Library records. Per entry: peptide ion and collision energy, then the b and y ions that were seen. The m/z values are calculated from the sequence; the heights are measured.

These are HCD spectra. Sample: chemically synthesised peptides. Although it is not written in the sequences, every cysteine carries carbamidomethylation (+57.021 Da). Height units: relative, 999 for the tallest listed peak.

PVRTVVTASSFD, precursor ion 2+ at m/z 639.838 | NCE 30
[134.045, 49] y1
[197.128, 21] b2
[281.113, 999] y2
[326.711, 80] b6^2
[353.230, 42] b3
[368.145, 118] y3
[377.235, 196] b7^2
[412.753, 328] b8^2
[454.277, 33] b4
[455.177, 103] y4
[456.269, 149] b9^2
[499.785, 43] b10^2
[526.214, 31] y5
[553.346, 143] b5
[573.319, 22] b11^2
[627.262, 61] y6
[652.414, 507] b6
[726.330, 11] y7
[753.462, 290] b7
[824.499, 503] b8
[911.531, 447] b9
[998.563, 829] b10
[1082.548, 29] y10
[1145.631, 25] b11
[1181.616, 13] y11

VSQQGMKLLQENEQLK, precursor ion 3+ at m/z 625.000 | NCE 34
[147.113, 999] y1
[187.108, 297] b2
[259.153, 70] y4^2
[260.197, 309] y2
[315.166, 87] b3
[388.255, 158] y3
[443.225, 84] b4
[501.267, 128] y8^2
[517.298, 153] y4
[621.856, 243] y10^2
[631.341, 500] y5
[687.376, 60] y11^2
[715.887, 319] y12^2
[743.372, 59] b13^2
[759.382, 104] b7
[760.384, 675] y6
[779.917, 175] y13^2
[807.401, 145] b14^2
[843.946, 74] y14^2
[863.943, 92] b15^2
[887.462, 496] y15^2
[888.442, 832] y7
[1001.526, 655] y8
[1114.610, 467] y9
[1242.705, 101] y10
[1430.767, 84] y12

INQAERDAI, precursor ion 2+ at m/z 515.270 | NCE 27
[132.102, 174] y1
[203.139, 46] y2
[228.134, 427] b2
[318.166, 10] y3
[356.193, 165] b3
[401.706, 88] y7^2
[414.204, 99] b7^2
[449.723, 104] b8^2
[458.728, 166] y8^2
[474.267, 158] y4
[556.273, 7] b5
[603.310, 391] y5
[674.347, 861] y6
[712.374, 26] b6
[802.405, 999] y7
[827.401, 70] b7
[898.438, 197] b8
[916.448, 620] y8

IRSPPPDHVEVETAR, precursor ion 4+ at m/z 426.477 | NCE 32
[174.106, 23] y3^2
[175.119, 410] y1
[179.116, 84] b3^2
[227.642, 220] b4^2
[246.156, 253] y2
[270.192, 270] b2
[276.169, 28] b5^2
[347.204, 794] y3
[357.224, 999] b3
[382.208, 9] b7^2
[450.738, 701] b8^2
[454.277, 163] b4
[470.746, 499] y8^2
[476.246, 368] y4
[500.272, 268] b9^2
[510.263, 15] b14^3
[528.259, 149] y9^2
[530.606, 14] y14^3
[564.793, 711] b10^2
[575.315, 231] y5
[576.786, 508] y10^2
[614.328, 88] b11^2
[625.312, 199] y11^2
[704.357, 665] y6
[763.410, 273] b7
[803.426, 439] y7
[900.469, 42] b8
[940.485, 107] y8
[1055.512, 57] y9
[1152.564, 13] y10

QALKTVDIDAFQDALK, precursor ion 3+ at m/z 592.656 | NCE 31
[147.113, 182] y1
[200.103, 39] b2
[260.197, 96] y2
[313.187, 46] b3
[331.234, 195] y3
[361.198, 174] y6^2
[378.716, 45] b7^2
[441.282, 20] b4
[446.261, 278] y4
[574.320, 513] y5
[641.398, 28] b6
[721.388, 999] y6
[732.391, 33] y13^2
[756.425, 176] b7
[792.425, 690] y7
[824.451, 29] y15^2
[907.452, 956] y8
[1020.536, 117] y9
[1055.573, 34] b10
[1135.563, 126] y10

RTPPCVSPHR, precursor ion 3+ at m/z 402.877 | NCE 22
[156.593, 12] y2^2
[175.119, 91] y1
[178.108, 61] b3^2
[205.119, 185] y3^2
[226.634, 83] b4^2
[248.635, 266] y4^2
[258.156, 115] b2
[298.169, 47] y5^2
[306.650, 334] b5^2
[312.178, 47] y2
[355.209, 85] b3
[356.184, 109] b6^2
[399.700, 334] b7^2
[409.231, 909] y3
[452.262, 15] b4
[475.237, 55] y8^2
[496.263, 999] y4
[516.756, 15] b9^2
[595.331, 398] y5
[612.292, 593] b5
[711.361, 192] b6
[755.362, 85] y6
[798.393, 59] b7

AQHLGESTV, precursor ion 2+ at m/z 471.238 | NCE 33
[110.071, 230] imm H
[118.086, 789] y1
[200.103, 92] b2
[219.134, 462] y2
[306.166, 26] y3
[318.659, 58] b6^2
[337.162, 999] b3
[362.175, 61] b7^2
[371.690, 12] y7^2
[412.698, 14] b8^2
[450.246, 509] b4
[507.267, 267] b5
[605.314, 7] y6
[636.310, 606] b6
[723.342, 243] b7
[742.373, 25] y7
[824.390, 79] b8